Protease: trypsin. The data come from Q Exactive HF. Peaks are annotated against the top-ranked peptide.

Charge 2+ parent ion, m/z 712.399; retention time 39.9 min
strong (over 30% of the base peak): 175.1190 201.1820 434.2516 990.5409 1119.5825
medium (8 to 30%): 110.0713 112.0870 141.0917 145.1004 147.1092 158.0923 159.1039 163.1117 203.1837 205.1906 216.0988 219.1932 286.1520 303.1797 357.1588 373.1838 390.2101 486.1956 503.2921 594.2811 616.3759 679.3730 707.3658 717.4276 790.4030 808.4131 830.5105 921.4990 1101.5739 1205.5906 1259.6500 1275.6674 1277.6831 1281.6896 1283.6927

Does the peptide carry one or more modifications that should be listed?
Yes. Mods: an iTRAQ 8-plex tag on the N-terminus and carbamidomethylation on C2.

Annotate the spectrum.
y1 = 175.1190 | y2 = 303.1797 | y3 = 390.2101 | y4 = 503.2921 | y5 = 616.3759 | y6 = 717.4276 | y7 = 830.5105 | y8 = 990.5409 | b1 = 434.2516 | b2 = 594.2811 | b3 = 707.3658 | b4 = 808.4131 | b5 = 921.4990 | y1-NH3 = 158.0923 | y2-NH3 = 286.1520 | y3-NH3 = 373.1838 | b4-H2O = 790.4030 | a3 = 679.3730 | int. SQ = 216.0988 | immonium R-NH3 = 112.0870

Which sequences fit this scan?
1. [+304.2054]-EC[+57.0215]LTLLSQR, secure

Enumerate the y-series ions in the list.
y1, y2, y3, y4, y5, y6, y7 and y8.